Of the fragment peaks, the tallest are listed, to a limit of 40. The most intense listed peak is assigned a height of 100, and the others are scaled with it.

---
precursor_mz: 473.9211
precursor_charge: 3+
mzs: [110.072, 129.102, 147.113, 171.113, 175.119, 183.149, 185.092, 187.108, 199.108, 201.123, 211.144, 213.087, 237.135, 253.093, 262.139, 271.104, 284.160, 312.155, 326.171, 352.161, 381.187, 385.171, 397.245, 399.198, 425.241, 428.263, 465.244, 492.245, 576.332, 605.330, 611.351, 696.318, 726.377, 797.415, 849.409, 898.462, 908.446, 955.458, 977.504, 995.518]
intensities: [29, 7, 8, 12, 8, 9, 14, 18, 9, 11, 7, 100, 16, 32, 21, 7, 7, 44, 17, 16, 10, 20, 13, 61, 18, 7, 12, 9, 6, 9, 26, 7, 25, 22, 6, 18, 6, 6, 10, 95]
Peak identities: 110.072 is H immonium, 129.102 is y1-H2O, 147.113 is y1, 171.113 is int PT-CO, 183.149 is a2, 185.092 is int PD-CO, 199.108 is int PT, 211.144 is b2, 213.087 is int PD, 237.135 is int VH, 253.093 is int HD, 262.139 is y2, 312.155 is int PDV, 326.171 is b3, 352.161 is int VHD, 381.187 is y3-H2O, 385.171 is int PTAD, 397.245 is a4, 399.198 is y3, 425.241 is b4, 465.244 is int DLVH, 605.330 is b6-H2O, 611.351 is y5, 726.377 is y6, 797.415 is y7, 898.462 is y8, 977.504 is y9-H2O, 995.518 is y9
Likeliest peptide: LPDVPTADLVHDK (99%)
Modifications: none
Molecular formula: C63H102N16O21
Precursor mass error: +0.7 ppm
Bonds covered: 10 of 12
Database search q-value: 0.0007
Neutral mass: 1418.741 Da
Residues the ladder does not order: L1-P2, L9-V10

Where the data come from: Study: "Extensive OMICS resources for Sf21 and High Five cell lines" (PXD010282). Species listed for the study: Spodoptera frugiperda and Trichoplusia ni. Recorded for this sample: strain: Sf21; material: cells; extract: tryptic peptides, high pH reversed-phase prefractionated; method: MaxQuant Andromeda peak list, HCD FTMS. Protease used: trypsin. The peak lists were processed by MaxQuant, which moves fragments of known charge to their 1+ m/z.